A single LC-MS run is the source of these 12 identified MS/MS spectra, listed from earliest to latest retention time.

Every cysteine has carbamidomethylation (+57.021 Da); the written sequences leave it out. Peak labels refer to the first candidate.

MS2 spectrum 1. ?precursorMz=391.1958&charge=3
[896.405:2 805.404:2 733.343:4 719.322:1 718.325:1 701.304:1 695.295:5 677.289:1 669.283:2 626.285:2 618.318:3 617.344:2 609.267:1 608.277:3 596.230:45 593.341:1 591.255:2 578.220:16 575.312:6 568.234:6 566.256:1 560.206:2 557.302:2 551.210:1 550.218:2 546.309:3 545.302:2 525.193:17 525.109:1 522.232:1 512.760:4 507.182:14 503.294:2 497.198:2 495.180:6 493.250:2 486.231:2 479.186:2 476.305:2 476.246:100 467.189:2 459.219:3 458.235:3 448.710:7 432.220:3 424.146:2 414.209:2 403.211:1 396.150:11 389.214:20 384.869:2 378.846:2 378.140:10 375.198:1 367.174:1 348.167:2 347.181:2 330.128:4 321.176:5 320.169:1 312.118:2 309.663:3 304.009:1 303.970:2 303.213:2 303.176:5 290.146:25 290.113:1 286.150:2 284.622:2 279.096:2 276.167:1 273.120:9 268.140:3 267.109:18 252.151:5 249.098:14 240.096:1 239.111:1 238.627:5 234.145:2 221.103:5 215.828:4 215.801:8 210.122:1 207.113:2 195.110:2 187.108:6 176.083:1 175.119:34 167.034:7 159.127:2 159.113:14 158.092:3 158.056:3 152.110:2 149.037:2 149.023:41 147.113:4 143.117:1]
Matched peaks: y1 147.113, y2^2 152.110, y4^2 252.151, b2 276.167, y2 303.213, y5^2 309.663, y6^2 367.174, y7^2 448.710, y4 503.294, y8^2 512.760, y5 618.318, b5 669.283, y6 733.343, y7 896.405
Candidates: {"FKYDDAERK": 0.90}
Precursor mass error: -1.2 ppm | Measured neutral mass: 1170.566 Da

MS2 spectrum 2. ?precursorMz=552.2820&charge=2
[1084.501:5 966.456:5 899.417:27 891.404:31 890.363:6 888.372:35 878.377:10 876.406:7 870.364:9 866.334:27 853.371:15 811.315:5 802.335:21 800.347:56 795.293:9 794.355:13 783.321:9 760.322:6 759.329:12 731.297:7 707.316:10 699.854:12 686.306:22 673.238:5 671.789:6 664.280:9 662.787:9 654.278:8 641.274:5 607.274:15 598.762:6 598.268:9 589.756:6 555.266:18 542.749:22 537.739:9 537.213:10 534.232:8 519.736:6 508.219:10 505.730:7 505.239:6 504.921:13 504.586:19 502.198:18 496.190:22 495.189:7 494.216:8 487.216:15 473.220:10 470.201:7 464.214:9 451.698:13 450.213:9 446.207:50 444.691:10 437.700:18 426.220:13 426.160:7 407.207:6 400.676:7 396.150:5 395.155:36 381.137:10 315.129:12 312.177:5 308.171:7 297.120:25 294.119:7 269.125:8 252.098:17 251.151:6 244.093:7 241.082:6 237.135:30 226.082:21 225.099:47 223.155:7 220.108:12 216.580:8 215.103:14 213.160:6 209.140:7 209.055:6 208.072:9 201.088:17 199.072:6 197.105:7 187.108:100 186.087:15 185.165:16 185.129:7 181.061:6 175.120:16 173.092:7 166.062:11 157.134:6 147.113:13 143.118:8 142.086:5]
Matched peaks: y1 147.113, a2 185.165, b2 213.160, y8^2 446.207, y6 707.316, y7 794.355, y8 891.404
Candidates: {"VLPSEQDSTK": 0.90}
Precursor mass error: -1.1 ppm | From protein: Remodeling and spacing factor 1 (RSF1, A0AAA9T3P5) | Residues: 1361-1370 | Measured neutral mass: 1102.549 Da
Further peaks fit a co-eluting peptide: ENAEEGQVNMENHR [z=3] - y1 175.120, b2 244.093, y2 312.177, b3 315.129, y3 426.220, y4 555.266, y5 686.306, y6 800.347, y7 899.417, y9 1084.501

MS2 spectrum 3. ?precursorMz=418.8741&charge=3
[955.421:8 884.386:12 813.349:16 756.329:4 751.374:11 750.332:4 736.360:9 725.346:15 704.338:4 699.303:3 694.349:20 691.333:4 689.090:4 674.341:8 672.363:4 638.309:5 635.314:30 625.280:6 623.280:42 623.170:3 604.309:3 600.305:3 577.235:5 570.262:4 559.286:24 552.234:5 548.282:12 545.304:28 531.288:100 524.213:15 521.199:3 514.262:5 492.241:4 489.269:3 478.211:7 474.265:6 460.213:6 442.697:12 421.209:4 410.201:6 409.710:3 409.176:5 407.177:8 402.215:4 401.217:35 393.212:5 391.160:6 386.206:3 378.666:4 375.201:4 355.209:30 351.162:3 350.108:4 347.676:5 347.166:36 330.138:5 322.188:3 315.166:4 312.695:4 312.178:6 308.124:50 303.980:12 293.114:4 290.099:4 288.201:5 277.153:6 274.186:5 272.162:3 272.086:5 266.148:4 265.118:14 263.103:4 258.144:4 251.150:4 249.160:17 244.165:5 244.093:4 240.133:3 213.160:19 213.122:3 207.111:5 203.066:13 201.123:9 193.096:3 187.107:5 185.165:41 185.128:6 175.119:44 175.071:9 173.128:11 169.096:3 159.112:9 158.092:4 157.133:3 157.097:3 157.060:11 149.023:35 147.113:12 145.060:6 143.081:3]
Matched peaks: y1-NH3 158.092, a2 159.112, b2-H2O 169.096, y1 175.119, b2 187.107, y2 312.178, y6^2 378.666, y7^2 407.177, y8^2 442.697, y9^2 478.211, y4 570.262, y5 699.303, y6 756.329, y7 813.349, y8 884.386, y9 955.421
Candidates: {"VSLAAGGEEEHR": 0.90}
Precursor mass error: +0.4 ppm | From protein: Polymerase (RNA) I polypeptide E, 53kDa (POLR1E, Q3SZ29) | Residues: 384-395 | Measured neutral mass: 1253.600 Da
Further peaks fit a co-eluting peptide: SDSFPER [z=2] - b2 203.066, b3 290.099, y3 401.217, y4 548.282, y5 635.314

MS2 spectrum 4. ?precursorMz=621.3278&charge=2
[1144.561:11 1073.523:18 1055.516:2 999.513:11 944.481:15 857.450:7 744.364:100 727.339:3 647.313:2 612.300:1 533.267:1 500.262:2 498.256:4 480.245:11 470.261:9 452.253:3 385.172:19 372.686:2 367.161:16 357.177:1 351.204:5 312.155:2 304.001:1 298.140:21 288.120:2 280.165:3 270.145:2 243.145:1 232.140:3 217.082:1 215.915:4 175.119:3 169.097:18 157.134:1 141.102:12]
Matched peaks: y1 175.119, y2 232.140, b3 243.145, y9^2 500.262, y9 999.513
Candidates: {"GGKPEEVVVDGR": 0.90}
Precursor mass error: -0.1 ppm | From protein: Collagen alpha-1(XIV) chain (COL14A1, E1BA17) | Residues: 400-411 | Measured neutral mass: 1240.641 Da

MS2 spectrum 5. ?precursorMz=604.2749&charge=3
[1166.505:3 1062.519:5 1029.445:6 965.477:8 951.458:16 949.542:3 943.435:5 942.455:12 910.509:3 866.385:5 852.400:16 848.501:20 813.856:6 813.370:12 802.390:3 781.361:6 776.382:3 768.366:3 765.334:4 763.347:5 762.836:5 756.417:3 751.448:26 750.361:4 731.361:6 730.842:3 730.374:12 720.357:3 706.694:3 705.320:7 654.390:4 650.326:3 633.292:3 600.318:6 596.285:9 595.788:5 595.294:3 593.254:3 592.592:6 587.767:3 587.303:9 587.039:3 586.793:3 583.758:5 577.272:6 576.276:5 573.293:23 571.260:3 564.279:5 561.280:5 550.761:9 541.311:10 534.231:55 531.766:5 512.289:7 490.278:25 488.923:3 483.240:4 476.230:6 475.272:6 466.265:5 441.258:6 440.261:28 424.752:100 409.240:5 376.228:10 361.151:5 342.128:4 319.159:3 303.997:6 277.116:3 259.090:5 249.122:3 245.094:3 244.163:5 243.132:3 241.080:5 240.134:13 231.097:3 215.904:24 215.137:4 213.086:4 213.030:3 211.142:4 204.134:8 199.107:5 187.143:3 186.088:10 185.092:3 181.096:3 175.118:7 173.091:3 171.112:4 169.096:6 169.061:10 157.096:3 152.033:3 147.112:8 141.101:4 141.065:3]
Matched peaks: y1 147.112, b2-NH3 169.061, b2 186.088, y2 204.134, y3 319.159, y5 561.280, y10^2 583.758, y11^2 633.292, y13-CH4SO^2 730.842, y13^2 762.836, y7 765.334, y14-CH4SO^2 781.361, y8-CH4SO 802.390, y14^2 813.370, y8 866.385, y9 1029.445, y10 1166.505
Candidates: {"GQTCVVHYTGM[Oxidation]LEDGK": 0.90}
Precursor mass error: +0.2 ppm | From protein: Peptidyl-prolyl cis-trans isomerase FKBP1A (FKBP1A, P18203) | Residues: 20-35 | Measured neutral mass: 1809.803 Da
Further peaks fit a co-eluting peptide: EETPPLTPPAR [z=2] - y1 175.118, b2 259.090, y4 440.261, y6 654.390, b7 768.366, y9 949.542

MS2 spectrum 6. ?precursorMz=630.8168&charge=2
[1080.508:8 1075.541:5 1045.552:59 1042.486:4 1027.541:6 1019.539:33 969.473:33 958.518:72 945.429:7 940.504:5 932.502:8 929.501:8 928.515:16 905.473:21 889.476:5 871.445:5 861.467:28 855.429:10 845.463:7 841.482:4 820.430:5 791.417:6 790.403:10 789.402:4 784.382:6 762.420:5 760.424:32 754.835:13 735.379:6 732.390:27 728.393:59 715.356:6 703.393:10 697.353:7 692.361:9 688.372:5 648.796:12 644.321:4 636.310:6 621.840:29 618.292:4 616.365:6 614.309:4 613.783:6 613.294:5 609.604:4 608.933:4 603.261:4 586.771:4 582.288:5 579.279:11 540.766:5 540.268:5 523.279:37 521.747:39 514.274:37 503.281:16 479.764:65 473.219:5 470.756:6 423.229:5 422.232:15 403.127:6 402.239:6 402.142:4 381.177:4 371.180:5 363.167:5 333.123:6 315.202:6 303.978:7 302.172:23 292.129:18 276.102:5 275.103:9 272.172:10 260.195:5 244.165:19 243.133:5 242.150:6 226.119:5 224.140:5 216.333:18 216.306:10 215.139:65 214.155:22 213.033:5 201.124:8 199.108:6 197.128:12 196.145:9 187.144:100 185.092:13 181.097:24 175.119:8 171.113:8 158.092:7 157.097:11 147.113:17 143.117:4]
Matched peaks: y1 147.113, a2 158.092, b3 333.123, b4-H2O 402.142, b4-NH3 403.127, y4 503.281, y5-NH3 614.309, y6 728.393, y7 841.482, b8 871.445, y8 928.515, y9 1075.541
Candidates: {"NAM[Oxidation]SLPQLNEK": 0.90}
Precursor mass error: +0.8 ppm | From protein: CDC42 effector protein 4 (CDC42EP4, A0A3Q1LHS7) | Residues: 117-127 | Measured neutral mass: 1259.619 Da
Further peaks fit a co-eluting peptide: TLSPTGSITSAPK [z=2] - b2 215.139, y2 244.165, b3 302.172, y3 315.202, y6 616.365, b7 644.321, y8 760.424, y9 861.467, y10 958.518, y11 1045.552

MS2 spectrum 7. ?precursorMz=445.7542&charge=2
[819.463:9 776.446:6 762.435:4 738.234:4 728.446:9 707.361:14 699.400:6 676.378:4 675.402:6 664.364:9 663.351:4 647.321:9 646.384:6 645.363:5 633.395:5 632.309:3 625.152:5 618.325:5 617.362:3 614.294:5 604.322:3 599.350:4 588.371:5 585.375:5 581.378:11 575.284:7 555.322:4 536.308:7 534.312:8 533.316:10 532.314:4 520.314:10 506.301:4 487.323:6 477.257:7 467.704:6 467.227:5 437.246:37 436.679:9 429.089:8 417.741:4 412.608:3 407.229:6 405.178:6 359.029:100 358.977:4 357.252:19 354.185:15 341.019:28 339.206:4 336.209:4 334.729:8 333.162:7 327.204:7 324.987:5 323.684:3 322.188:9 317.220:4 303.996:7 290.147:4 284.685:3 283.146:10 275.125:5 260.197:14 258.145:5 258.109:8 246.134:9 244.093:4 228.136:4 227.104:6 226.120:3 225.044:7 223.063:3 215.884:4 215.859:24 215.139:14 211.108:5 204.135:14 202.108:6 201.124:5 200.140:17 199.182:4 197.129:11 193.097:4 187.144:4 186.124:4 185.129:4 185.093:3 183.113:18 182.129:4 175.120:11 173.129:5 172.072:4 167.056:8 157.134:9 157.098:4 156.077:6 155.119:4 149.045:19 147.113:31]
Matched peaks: y1 147.113, b3 258.109, y2 260.197, y3 357.252, y4 520.314, y5 633.395, y6 762.435, y7 819.463
Candidates: {"AGEIYPIK": 0.99}
Precursor mass error: +3.3 ppm | From protein: Caspase-4 (CASP4, Q5E9C1) | Residues: 122-129 | Measured neutral mass: 889.494 Da

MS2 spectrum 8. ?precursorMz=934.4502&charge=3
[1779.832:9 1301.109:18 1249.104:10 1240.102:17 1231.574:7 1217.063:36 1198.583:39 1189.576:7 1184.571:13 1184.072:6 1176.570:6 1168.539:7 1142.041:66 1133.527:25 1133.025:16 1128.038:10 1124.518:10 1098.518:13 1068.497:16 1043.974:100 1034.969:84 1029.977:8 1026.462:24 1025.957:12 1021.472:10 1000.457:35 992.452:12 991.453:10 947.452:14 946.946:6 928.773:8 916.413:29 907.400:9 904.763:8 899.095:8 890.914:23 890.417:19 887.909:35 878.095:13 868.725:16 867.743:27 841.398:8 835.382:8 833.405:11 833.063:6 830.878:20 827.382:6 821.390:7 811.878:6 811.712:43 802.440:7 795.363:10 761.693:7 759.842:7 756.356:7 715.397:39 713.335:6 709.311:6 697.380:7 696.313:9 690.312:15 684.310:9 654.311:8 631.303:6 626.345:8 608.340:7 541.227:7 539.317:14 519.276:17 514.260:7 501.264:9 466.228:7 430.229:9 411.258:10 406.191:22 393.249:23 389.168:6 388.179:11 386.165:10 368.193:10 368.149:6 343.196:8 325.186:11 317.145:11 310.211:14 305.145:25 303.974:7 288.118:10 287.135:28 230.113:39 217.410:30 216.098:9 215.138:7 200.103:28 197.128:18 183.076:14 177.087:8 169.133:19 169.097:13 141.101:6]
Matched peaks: internal-PA-CO 141.101, internal-PA 169.097, internal-PV-CO 169.133, y2 177.087, b2-H2O 183.076, internal-PV 197.128, internal-LT 215.138, internal-QS 216.098, a3 230.113, y3-H2O 287.135, y3-NH3 288.118, y3 305.145, internal-PVL 310.211, internal-TQS 317.145, internal-LTQ-H2O 325.186, internal-LTQ 343.196, b5-H2O 368.149, b5 386.165, y4-H2O 388.179, y4-NH3 389.168, y4 406.191, internal-PVLT 411.258, internal-LTQS 430.229, y5-H2O 501.264, b6 514.260, y5 519.276, internal-PVLTQ 539.317, y7-H2O 697.380, y7 715.397, b16^2 759.842, b17^2 795.363, y8 802.440, b18^2 830.878, b9 841.398, b19^2 887.909, b20-H2O^2 907.400, b20^2 916.413, parent-NH3^3 928.773, b22-H2O^2 991.453, b22^2 1000.457, b23-H2O^2 1034.969, b23^2 1043.974, b12 1098.518, b25-H2O^2 1133.025, b25-NH3^2 1133.527, b25^2 1142.041, b26-H2O^2 1189.576, b26^2 1198.583, b27-H2O^2 1240.102, b27^2 1249.104, y28^2 1301.109
Candidates: {"EAGGAKPTEGAEGPEHAANGPASPVLTQSA": 0.99}
Precursor mass error: +0.9 ppm | From protein: Receptor-type tyrosine-protein phosphatase C (PTPRC, A0AAA9S9Q3) | Residues: 1305-1334 | Measured neutral mass: 2800.329 Da

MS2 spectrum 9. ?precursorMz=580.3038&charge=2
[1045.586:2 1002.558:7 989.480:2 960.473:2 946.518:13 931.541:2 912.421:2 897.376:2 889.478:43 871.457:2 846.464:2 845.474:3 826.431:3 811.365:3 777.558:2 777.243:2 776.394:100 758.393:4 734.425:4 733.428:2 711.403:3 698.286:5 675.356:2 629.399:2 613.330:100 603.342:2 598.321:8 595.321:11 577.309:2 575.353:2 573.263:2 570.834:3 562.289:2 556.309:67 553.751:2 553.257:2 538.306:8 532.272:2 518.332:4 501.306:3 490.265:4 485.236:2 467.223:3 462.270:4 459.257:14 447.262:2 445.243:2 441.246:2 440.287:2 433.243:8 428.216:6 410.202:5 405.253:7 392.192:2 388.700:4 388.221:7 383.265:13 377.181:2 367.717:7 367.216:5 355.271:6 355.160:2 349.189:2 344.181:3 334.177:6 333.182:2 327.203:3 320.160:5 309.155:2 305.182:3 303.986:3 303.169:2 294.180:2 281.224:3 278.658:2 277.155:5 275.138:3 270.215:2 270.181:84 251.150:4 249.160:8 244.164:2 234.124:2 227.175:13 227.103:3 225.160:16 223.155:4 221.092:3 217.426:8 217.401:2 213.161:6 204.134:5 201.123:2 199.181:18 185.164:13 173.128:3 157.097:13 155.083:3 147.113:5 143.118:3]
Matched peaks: a2 143.118, y1 147.113, y2 244.164, b3 334.177, b5 562.289, y5 598.321, y6 711.403, y7 826.431
Candidates: {"GLYDLPQEPK": 0.90}
Precursor mass error: +0.8 ppm | From protein: Docking protein 1 (DOK1, Q5EA84) | Residues: 375-384 | Measured neutral mass: 1158.593 Da

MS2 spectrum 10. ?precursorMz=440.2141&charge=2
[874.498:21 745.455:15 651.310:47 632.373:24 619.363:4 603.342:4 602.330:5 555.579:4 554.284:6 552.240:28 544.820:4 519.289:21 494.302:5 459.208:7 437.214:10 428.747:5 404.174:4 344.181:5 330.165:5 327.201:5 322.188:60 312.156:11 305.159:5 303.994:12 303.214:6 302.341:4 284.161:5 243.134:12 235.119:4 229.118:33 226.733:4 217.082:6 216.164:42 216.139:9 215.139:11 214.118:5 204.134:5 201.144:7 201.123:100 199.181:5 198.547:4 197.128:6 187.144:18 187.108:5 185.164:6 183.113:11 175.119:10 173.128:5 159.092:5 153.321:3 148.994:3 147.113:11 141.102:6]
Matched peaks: y1 175.119, a2 201.123, b2 229.118, y2-NH3 305.159, y2 322.188, y3 437.214, y4 552.240, y5 651.310
Candidates: {"DLVDDFR": 0.99}
Precursor mass error: +0.3 ppm | From protein: RAD50-interacting protein 1 (RINT1, Q08DT8) | Residues: 511-517 | Measured neutral mass: 878.414 Da

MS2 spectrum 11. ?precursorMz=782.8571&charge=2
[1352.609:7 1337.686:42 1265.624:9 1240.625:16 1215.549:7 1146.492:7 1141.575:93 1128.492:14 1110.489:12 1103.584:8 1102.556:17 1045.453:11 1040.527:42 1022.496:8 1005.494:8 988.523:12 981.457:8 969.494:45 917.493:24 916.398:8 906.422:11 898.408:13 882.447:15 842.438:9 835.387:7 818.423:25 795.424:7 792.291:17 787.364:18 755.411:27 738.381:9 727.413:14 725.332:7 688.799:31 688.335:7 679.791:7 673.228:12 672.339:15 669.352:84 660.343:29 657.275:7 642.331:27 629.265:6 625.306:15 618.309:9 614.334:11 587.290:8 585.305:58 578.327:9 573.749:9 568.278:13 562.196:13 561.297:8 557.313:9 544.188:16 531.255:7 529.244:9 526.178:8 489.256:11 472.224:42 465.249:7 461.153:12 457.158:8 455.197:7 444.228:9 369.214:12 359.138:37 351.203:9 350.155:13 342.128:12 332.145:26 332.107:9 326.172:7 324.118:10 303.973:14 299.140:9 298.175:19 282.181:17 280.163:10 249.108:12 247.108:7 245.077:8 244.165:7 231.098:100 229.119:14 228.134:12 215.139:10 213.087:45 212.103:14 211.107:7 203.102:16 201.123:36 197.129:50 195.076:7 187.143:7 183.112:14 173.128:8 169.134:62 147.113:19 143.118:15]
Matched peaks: a2 143.118, y2-H2O 231.098, y2 249.108, y3-H2O 332.145, y3 350.155, b5 529.244, b6-CH4SO 578.327, a6 614.334, b6-NH3 625.306, b6 642.331, a7 727.413, b7-NH3 738.381, b7 755.411, y7-H2O 792.291, b8 842.438, b11 1215.549
Candidates: {"GIPNM[Oxidation]LLSDEETET": 0.90}
Precursor mass error: +1.4 ppm | From protein: Multifunctional methyltransferase subunit TRM112-like protein (TRMT112, Q2KIA2) | Residues: 112-125 | Measured neutral mass: 1563.700 Da

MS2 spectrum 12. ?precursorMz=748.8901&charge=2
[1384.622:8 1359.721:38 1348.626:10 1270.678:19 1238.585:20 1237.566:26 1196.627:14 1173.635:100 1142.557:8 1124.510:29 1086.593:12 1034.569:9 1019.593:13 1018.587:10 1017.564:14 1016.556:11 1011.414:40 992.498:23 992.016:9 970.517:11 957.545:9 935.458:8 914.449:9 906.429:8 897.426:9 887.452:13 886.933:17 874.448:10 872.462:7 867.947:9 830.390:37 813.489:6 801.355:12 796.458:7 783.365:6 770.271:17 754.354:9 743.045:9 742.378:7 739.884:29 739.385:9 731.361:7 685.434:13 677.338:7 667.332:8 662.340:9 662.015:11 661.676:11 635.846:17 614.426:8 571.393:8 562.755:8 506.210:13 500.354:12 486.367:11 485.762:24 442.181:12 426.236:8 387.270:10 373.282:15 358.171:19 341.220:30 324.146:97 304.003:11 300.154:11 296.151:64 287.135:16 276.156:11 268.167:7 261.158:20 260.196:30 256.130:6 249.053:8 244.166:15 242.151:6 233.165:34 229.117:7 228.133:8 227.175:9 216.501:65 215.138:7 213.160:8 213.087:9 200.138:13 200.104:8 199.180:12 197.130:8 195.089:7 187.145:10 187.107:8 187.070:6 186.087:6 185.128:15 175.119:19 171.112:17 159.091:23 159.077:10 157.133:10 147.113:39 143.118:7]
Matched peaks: y1 147.113, immonium W 159.091, y2 260.196, a2 296.151, b2 324.146, y3 373.282, b7^2 442.181, y4 486.367, b8^2 506.210, b9^2 562.755, y5 614.426, b11-NH3^2 667.332, parent-H2O^2 739.884, b6 770.271, y8 957.545, b8 1011.414, y9 1086.593, b9 1124.510, y10 1173.635, b10 1237.566, y11 1359.721
Candidates: {"HWSEDDLQLLIK": 0.99}
Precursor mass error: -1.0 ppm | From protein: DnaJ homolog subfamily C member 2 (DNAJC2, Q1RMH9) | Residues: 453-464 | Measured neutral mass: 1495.766 Da

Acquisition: organism=Bos taurus. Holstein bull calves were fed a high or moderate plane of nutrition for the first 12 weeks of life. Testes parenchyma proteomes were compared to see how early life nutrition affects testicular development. Experimental condition: material: testes parenchyma. Cleaved with trypsin. Acquired on Q Exactive with HCD.